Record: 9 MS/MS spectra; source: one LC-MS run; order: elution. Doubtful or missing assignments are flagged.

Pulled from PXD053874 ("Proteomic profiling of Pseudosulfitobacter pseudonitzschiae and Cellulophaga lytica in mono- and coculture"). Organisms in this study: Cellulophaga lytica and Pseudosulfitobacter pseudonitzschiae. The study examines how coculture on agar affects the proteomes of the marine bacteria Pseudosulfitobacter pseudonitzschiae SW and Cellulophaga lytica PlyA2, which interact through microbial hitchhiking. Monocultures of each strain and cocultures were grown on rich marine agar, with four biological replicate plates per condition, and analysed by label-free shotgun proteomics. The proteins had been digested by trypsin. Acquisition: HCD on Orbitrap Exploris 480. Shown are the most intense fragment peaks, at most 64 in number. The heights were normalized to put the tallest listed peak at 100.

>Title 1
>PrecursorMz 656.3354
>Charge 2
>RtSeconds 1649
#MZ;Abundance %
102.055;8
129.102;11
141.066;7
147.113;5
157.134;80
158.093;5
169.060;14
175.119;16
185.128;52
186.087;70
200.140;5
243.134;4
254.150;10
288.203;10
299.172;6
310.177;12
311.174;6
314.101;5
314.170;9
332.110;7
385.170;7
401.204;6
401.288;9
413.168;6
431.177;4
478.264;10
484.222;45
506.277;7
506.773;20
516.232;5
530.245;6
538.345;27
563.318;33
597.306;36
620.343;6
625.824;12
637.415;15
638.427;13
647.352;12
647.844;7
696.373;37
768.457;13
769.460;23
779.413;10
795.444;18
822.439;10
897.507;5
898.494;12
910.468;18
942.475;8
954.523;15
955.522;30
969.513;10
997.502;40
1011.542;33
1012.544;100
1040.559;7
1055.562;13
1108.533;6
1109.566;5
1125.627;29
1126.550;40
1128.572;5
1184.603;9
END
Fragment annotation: 147.113 = y1 +K | 310.177 = y2 +Y | 484.222 = y3 +C[+71.0371] | 597.306 = y4 +I | 696.373 = y5 +V | 795.444 = y6 +V | 910.468 = y7 +D | 997.502 = y8 +S | 1126.550 = y9 +E | 185.128 = b2 +AL | 314.170 = b3 +E | 401.204 = b4 +S | 516.232 = b5 +D | 129.102 = y1-H2O | 1108.533 = y9-H2O | 157.134 = a2 | 332.110 = internal ESD | 431.177 = internal ESDV | 102.055 = imm(E)
Best candidate: ALESDVVIC[+71.0371]YK isolated at M+1, probable, 90%

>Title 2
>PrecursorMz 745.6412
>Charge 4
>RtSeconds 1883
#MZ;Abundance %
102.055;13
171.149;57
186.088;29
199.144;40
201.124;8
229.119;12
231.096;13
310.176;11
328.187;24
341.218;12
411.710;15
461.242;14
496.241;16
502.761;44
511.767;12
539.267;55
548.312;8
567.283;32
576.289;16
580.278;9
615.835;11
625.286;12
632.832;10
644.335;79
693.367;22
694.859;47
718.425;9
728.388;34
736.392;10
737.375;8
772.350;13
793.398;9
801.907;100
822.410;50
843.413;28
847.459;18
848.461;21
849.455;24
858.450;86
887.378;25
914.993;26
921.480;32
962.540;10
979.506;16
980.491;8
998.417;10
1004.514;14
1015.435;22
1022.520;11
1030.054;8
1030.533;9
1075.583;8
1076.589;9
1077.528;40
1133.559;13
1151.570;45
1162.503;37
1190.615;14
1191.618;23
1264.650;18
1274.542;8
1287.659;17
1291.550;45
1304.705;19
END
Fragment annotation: 341.218 = y3 +PPK | 728.388 = y6 +GC[+71.0371]R | 843.413 = y7 +N[+0.9840] | 1077.528 = y9 +PH | 539.267 = y9++ | 1190.615 = y10 +L | 1287.659 = y11 +P | 644.335 = y11++ | 694.859 = y12++ +T | 801.907 = y14++ +DV | 858.450 = y15++ +I | 914.993 = y16++ +I | 979.506 = y17++ +E | 580.278 = b6 | 693.367 = b7 +I | 822.410 = b8 +E | 411.710 = b8++ | 921.480 = b9 +V | 461.242 = b9++ | 1022.520 = b10 +T | 511.767 = b10++ | 1151.570 = b11 +E | 576.289 = b11++ | 1264.650 = b12 +I | 632.832 = b12++ | 793.398 = y14-NH3++ | 1191.618 = y21-H2O++ | 1004.514 = b10-H2O | 502.761 = b10-H2O++ | 1133.559 = b11-H2O | 567.283 = b11-H2O++ | 201.124 = internal VT | 229.119 = internal EV | 231.096 = internal TE | 328.187 = internal IDV | 102.055 = imm(E)
Best candidate: AIHNSGIEVTEIIDVTPLPHN[+0.9840]GC[+71.0371]RPPK, probable, 90%

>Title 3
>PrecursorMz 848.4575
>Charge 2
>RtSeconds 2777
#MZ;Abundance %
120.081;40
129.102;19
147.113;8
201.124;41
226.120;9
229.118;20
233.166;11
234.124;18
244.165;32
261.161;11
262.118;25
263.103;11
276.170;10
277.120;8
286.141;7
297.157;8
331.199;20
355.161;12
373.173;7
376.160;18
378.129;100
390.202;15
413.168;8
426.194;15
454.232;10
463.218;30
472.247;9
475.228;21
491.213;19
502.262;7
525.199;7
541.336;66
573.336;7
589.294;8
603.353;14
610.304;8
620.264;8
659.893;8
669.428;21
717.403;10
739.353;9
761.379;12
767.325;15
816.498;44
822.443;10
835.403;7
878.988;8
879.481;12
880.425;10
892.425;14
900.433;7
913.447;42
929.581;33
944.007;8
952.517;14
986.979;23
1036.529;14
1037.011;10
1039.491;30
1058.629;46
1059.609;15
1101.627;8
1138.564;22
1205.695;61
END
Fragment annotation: 147.113 = y1 +K | 244.165 = y2 +P | 331.199 = y3 +S | 541.336 = y5 +PI | 669.428 = y6 +K | 816.498 = y7 +F | 929.581 = y8 +I | 1058.629 = y9 +E | 1205.695 = y10 +F | 603.353 = y10++ | 659.893 = y11++ +I | 717.403 = y12++ +D | 263.103 = b2 +FD | 378.129 = b3 +D | 491.213 = b4 +I | 767.325 = b6 +FE | 129.102 = y1-H2O | 620.264 = b5-H2O | 463.218 = a4 | 201.124 = internal IS | 229.118 = internal DI | 233.166 = internal IF-CO | 261.161 = internal IF | 276.170 = internal FK | 277.120 = internal FE | 390.202 = internal IFE | 120.081 = imm(F)
Best candidate: FDDIFEIFKPISPK, confident, 99%
Error: +5.0 ppm
Order not shown by the fragments: F1-D2, P10-I11

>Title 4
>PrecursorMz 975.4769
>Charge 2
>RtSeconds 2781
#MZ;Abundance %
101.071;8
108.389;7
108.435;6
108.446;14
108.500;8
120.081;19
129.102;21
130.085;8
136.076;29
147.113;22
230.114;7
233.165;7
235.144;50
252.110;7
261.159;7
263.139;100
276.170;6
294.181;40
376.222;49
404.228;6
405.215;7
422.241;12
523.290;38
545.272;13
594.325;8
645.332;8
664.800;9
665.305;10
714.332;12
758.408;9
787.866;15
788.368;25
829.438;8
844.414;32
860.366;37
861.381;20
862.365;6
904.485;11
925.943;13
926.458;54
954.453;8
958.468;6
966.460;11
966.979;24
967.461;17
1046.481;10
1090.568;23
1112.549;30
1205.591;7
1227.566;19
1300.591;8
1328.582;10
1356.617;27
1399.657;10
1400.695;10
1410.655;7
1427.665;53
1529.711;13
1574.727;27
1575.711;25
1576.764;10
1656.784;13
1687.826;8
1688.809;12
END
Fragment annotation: 147.113 = y1 +K | 294.181 = y2 +F | 422.241 = y3 +Q | 904.485 = y8 | 1090.568 = y9 +W | 1205.591 = y10 +D | 1356.617 = y11 +E(+21.98) | 714.332 = y12++ +A | 1574.727 = y13 +F | 787.866 = y13++ | 1687.826 = y14 +L | 844.414 = y14++ | 925.943 = y15++ +Y | 263.139 = b2 +VY | 376.222 = b3 +L | 523.290 = b4 +F | 594.325 = b5 +A | 1328.582 = b11 | 1427.665 = b12 +V | 1656.784 = b14 +TQ | 129.102 = y1-H2O | 130.085 = y1-NH3 | 276.170 = y2-H2O | 404.228 = y3-H2O | 405.215 = y3-NH3 | 235.144 = a2 | 1300.591 = a11 | 1399.657 = a12 | 966.460 = precursor-H2O++ | 230.114 = internal TQ | 233.165 = internal LF-CO | 261.159 = internal LF | 101.071 = imm(Q) | 120.081 = imm(F) | 136.076 = imm(Y) | 788.368 = y13++ isotope
Best candidate: VYLFAEDWPNAVTQFK and a sodium ion in place of a proton (+21.982 Da), position not fixed by the fragments, probable, 90%

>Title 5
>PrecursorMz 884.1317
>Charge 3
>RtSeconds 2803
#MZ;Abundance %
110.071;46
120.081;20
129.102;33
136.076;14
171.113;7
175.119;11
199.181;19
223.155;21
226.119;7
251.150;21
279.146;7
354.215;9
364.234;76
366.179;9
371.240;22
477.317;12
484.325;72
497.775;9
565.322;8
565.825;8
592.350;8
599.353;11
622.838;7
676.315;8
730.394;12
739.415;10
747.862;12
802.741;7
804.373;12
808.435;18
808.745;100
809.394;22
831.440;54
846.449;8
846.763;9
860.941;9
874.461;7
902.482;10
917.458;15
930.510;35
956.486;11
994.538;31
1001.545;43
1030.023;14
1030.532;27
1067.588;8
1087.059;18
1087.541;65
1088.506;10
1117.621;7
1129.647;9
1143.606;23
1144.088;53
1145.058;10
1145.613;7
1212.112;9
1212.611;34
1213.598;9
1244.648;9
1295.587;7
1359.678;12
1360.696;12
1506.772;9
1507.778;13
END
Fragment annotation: 175.119 = y1 +R | 371.240 = y3 +PV | 484.325 = y4 +I | 599.353 = y5 +D | 730.394 = y6 +M | 831.440 = y7 +T | 930.510 = y8 +V | 1001.545 = y9 +A | 1129.647 = y10 +K | 565.322 = y10++ | 1244.648 = y11 +D | 622.838 = y11++ | 1359.678 = y12 +D | 1506.772 = y13 +F | 874.461 = y15++ +QL | 1212.112 = y20++ | 364.234 = b3 +IIH | 477.317 = b4 +I | 592.350 = b5 +D | 739.415 = b6 +F | 902.482 = b7 +Y | 1030.532 = b8 +Q | 1143.606 = b9 +L | 354.215 = y3-NH3 | 199.181 = a2 | 171.113 = internal AV | 223.155 = internal IH-CO | 251.150 = internal IH | 366.179 = internal HID | 110.071 = imm(H) | 120.081 = imm(F) | 136.076 = imm(Y) | 565.825 = y10++ isotope | 1212.611 = y20++ isotope | 1507.778 = y13 isotope
Best candidate: IIHIDFYQLFDDKAVTMDIPVR isolated at M+1, probable, 95%; else IIHIDFYQ(+0.98)LFDDKAVTMDIPVR, unlikely, 5%
The 1 Da shift has two readings: isotope or deamidation.
Order not shown by the fragments: P20-V21

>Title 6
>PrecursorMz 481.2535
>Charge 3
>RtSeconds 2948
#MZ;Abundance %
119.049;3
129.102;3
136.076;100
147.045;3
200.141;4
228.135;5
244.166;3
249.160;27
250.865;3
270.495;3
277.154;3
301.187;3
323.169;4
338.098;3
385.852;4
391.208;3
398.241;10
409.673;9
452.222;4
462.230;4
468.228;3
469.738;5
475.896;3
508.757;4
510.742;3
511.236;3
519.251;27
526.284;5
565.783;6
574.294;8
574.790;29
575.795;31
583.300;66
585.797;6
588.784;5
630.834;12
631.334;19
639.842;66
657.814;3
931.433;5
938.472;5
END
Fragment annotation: 244.166 = y2 +PK | 301.187 = y3 +G | 398.241 = y4 +P | 938.472 = y8 | 469.738 = y8++ | 526.284 = y9++ +L | 583.300 = y10++ +N | 639.842 = y11++ +L | 277.154 = b2 +YL | 931.433 = b7 | 129.102 = y1-H2O | 574.294 = y10-H2O++ | 574.790 = y10-NH3++ | 630.834 = y11-H2O++ | 631.334 = y11-NH3++ | 249.160 = a2 | 200.141 = internal LN-CO | 228.135 = internal LN | 136.076 = imm(Y)
Best candidate: YLNLFEIIPGPK plus a calcium ion in place of two protons (+37.947 Da), site not determined, probable, 90%

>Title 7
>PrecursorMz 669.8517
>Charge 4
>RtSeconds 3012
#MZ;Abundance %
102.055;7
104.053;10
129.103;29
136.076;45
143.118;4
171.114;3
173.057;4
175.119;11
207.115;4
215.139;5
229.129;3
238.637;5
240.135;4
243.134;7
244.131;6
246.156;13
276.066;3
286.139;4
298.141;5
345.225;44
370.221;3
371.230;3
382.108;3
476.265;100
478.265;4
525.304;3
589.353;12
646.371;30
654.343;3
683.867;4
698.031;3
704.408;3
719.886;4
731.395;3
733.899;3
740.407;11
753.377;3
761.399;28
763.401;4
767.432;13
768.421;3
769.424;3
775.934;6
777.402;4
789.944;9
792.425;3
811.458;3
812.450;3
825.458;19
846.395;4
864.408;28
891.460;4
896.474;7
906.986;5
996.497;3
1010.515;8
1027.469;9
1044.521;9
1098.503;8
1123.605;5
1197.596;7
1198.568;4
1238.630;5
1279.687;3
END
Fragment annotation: 175.119 = y1 +R | 246.156 = y2 +A | 345.225 = y3 +V | 476.265 = y4 +M | 238.637 = y4++ | 589.353 = y5 +L | 646.371 = y6 +G | 761.399 = y7 +D | 864.408 = y8 +C | 1027.469 = y9 +Y | 1098.503 = y10 +A | 719.886 = y13++ +KIV | 777.402 = y14++ +D | 243.134 = b2 +IE | 371.230 = b3 +K | 767.432 = b7 | 896.474 = b8 +E | 1010.515 = b9 +N | 1123.605 = b10 +I | 1238.630 = b11 +D | 683.867 = b12++ +K | 740.407 = b13++ +I | 789.944 = b14++ +V | 825.458 = b15++ +A | 906.986 = b16++ +Y | 1044.521 = b19++ +CDG | 229.129 = y2-NH3 | 846.395 = y8-H2O | 996.497 = y18-NH3++ | 731.395 = b13-H2O++ | 215.139 = a2 | 143.118 = internal AV-CO | 171.114 = internal AV | 173.057 = internal DG | 244.131 = internal DK | 276.066 = internal CDG | 286.139 = internal DGL | 298.141 = internal PEA | 382.108 = internal YCD | 102.055 = imm(E) | 104.053 = imm(M) | 136.076 = imm(Y)
Best candidate: IEKPEAVENIDKIVAYCDGLMVAR, probable, 90%

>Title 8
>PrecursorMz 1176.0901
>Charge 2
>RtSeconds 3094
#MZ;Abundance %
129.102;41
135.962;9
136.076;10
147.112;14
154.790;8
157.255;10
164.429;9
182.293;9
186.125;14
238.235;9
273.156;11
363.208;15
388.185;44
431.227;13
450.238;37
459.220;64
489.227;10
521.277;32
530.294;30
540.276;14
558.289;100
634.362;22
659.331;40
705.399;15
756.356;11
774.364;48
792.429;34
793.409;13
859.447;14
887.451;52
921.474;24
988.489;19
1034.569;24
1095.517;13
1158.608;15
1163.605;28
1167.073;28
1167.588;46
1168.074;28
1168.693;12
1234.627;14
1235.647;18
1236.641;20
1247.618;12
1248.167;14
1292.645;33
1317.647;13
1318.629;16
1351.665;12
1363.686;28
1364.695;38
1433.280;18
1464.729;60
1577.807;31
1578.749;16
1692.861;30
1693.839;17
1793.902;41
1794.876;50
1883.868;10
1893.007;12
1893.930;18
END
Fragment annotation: 147.112 = y1 +K | 363.208 = y3 +CL | 450.238 = y4 +S | 521.277 = y5 +A | 634.362 = y6 +L | 705.399 = y7 +A | 792.429 = y8 +S | 921.474 = y9 +E | 1034.569 = y10 +L | 1163.605 = y11 +E | 1292.645 = y12 +E | 1363.686 = y13 +A | 1464.729 = y14 +T | 1577.807 = y15 +I | 1692.861 = y16 +D | 1793.902 = y17 +T | 273.156 = b3 +SGK | 388.185 = b4 +D | 459.220 = b5 +A | 558.289 = b6 +V | 659.331 = b7 +T | 774.364 = b8 +D | 887.451 = b9 +I | 988.489 = b10 +T | 129.102 = y1-H2O | 540.276 = b6-H2O | 756.356 = b8-H2O | 431.227 = a5 | 530.294 = a6 | 1167.073 = precursor-H2O++ | 1167.588 = precursor-NH3++ | 186.125 = internal GK | 1364.695 = y13 isotope
Best candidate: SGKDAVTDITAEELESALASCLK, probable, 90%

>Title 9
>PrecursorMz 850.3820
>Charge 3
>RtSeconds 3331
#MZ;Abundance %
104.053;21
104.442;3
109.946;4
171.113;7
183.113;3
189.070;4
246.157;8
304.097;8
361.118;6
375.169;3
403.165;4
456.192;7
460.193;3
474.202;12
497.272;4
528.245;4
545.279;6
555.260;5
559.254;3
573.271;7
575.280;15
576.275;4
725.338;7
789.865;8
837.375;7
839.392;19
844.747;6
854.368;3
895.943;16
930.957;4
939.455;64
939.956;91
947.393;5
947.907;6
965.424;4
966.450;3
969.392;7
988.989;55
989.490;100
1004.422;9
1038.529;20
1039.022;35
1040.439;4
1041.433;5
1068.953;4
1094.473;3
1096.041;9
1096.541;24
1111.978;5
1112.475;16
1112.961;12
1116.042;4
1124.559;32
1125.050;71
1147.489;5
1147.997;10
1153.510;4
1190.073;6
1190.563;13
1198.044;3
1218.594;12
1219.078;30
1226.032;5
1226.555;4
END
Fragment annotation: 854.368 = y7 | 969.392 = y8 +D | 1040.439 = y9 +A | 1153.510 = y10 +L | 947.393 = y16++ | 1111.978 = y19++ +SEI | 1147.489 = y20++ +A | 104.053 = imm(M) | 1041.433 = y9 isotope | 1147.997 = y20++ isotope
Best candidate: VGVASEIETDMLELADDANEYSR + a sodium ion in place of a proton (+21.982 Da) (site open), possible, 40%